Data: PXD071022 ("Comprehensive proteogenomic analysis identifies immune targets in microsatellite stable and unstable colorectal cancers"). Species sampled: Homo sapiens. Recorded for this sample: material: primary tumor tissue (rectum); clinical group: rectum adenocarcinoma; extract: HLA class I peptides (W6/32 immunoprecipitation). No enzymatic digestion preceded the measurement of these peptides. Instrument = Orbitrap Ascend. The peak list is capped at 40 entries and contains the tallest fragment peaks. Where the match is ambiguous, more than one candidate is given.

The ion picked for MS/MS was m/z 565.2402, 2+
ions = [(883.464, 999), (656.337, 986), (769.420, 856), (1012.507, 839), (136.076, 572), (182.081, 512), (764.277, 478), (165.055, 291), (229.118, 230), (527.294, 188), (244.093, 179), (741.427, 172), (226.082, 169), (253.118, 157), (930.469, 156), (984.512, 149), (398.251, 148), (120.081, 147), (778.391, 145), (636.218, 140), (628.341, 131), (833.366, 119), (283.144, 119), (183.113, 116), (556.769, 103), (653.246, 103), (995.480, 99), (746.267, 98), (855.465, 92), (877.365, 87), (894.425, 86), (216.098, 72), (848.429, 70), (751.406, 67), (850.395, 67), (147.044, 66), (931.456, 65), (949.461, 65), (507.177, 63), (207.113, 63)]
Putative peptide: M[+15.9949]TEEEQIAY
Estimated confidence: secure, 99%
Explained intensity: 23% | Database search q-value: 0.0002 | Order taken from the database: M1-E4
What each peak is: 136.076 is Y immonium, 182.081 is y1, 253.118 is y2, 507.177 is b4, 636.218 is b5, 746.267 is b6-18, 764.277 is b6, 877.365 is b7